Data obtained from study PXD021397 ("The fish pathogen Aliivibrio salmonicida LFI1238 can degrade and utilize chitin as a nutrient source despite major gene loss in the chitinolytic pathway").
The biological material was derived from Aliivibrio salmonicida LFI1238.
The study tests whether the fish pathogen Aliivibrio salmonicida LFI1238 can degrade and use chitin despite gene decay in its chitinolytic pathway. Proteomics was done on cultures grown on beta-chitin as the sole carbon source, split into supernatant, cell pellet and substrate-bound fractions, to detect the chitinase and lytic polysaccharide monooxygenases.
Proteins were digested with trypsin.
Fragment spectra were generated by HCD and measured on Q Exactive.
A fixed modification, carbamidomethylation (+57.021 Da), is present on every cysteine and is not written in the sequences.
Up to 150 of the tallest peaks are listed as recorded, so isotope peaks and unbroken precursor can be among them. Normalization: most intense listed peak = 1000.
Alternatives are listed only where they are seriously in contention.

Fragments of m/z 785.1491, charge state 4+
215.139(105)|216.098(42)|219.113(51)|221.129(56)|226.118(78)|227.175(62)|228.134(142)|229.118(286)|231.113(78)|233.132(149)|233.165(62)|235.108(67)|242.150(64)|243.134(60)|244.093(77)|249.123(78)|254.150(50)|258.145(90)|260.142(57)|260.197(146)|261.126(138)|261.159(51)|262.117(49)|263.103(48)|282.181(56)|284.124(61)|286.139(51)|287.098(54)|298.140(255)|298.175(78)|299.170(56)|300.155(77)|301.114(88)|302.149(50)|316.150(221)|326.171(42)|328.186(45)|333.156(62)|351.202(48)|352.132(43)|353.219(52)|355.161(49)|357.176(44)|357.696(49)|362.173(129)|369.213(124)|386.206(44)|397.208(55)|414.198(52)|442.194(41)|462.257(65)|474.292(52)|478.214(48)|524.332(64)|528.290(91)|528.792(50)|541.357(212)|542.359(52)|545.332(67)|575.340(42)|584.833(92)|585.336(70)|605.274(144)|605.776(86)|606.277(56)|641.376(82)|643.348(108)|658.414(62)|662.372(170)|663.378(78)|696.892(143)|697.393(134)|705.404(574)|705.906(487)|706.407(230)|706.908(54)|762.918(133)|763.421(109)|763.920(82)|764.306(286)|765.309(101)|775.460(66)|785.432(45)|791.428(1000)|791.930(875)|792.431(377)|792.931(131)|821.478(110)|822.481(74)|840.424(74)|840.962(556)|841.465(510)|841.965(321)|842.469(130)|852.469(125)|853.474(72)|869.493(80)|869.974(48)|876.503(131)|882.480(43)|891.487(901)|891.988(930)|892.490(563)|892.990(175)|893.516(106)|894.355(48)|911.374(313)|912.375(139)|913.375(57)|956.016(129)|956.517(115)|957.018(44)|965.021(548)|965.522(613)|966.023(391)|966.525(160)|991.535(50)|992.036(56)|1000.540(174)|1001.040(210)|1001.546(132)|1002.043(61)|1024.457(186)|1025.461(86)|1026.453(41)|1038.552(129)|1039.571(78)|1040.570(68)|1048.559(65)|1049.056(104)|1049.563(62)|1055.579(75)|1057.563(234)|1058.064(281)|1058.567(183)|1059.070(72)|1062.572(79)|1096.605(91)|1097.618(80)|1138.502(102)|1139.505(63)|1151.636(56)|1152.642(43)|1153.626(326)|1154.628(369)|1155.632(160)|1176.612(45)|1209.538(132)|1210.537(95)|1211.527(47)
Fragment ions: y4 (541.357), y8 (869.493), y9 +W (1055.579), y9++ (528.290), y10++ +L (584.833), y11++ +L (641.376), y12++ +Q (705.404), y13++ +D (762.918), y14++ +G (791.428), y15++ +V (840.962), y16++ +T (891.487), y17++ +F (965.021), y18++ +A (1000.540), y19++ +N (1057.563), b2 +KM (260.142), b4 +SM (478.214), b7 +GND (764.306), b8 +F (911.374), b9 +L (1024.457), b10 +N (1138.502), b11 +A (1209.538), b11++ (605.274), y4-NH3 (524.332), y8-NH3 (852.469), y9-NH3 (1038.552), y10-NH3 (1151.636), y12-NH3++ (696.892), y16-H2O++ (882.480), y17-H2O++ (956.016), y18-H2O++ (991.535), y19-H2O++ (1048.559), y19-NH3++ (1049.056), b8-NH3 (894.355), internal-DQ-CO (216.098), internal-AF (219.113), internal-FT-CO (221.129), internal-LL (227.175), internal-LN (228.134), internal-FT-H2O (231.113), internal-FL-CO (233.165), internal-DF-CO (235.108), internal-QL (242.150), internal-DQ (244.093), internal-FT (249.123), internal-TVG (258.145), internal-FL (261.159), internal-DF (263.103), internal-GND (287.098), internal-AEP (298.140), internal-LNA (299.170), internal-GDQ (301.114), internal-NAF (333.156), internal-DQL (357.176), internal-GDQL (414.198), y9++ M+1 (528.792), y4 M+1 (542.359), y10++ M+1 (585.336), b11++ M+1 (605.776), b11++ M+2 (606.277), y12-NH3++ M+1 (697.393), y12++ M+1 (705.906), y12++ M+2 (706.407), y12++ M+3 (706.908), y13++ M+1 (763.421), y13++ M+2 (763.920), b7 M+1 (765.309), y14++ M+1 (791.930), y14++ M+2 (792.431), y14++ M+3 (792.931), y15++ M+1 (841.465), y15++ M+2 (841.965), y15++ M+3 (842.469), y8-NH3 M+1 (853.474), y16++ M+1 (891.988), y16++ M+2 (892.490), y16++ M+3 (892.990), b8 M+1 (912.375), b8 M+2 (913.375), y17-H2O++ M+1 (956.517), y17-H2O++ M+2 (957.018), y17++ M+1 (965.522), y17++ M+2 (966.023), y17++ M+3 (966.525), y18-H2O++ M+1 (992.036), y18++ M+1 (1001.040), y18++ M+2 (1001.546), y18++ M+3 (1002.043), b9 M+1 (1025.461), y19-NH3++ M+1 (1049.563), y19++ M+1 (1058.064), y19++ M+2 (1058.567), y19++ M+3 (1059.070), b10 M+1 (1139.505), y10-NH3 M+1 (1152.642), b11 M+1 (1210.537)
Call: KMSMGNDFLNAFTVGDQLLWGAAEPLRR
Certainty: confident
Chemical formula: C139H217N39O40S2
Taxon: Aliivibrio salmonicida
Precursor neutral mass: 3136.567 Da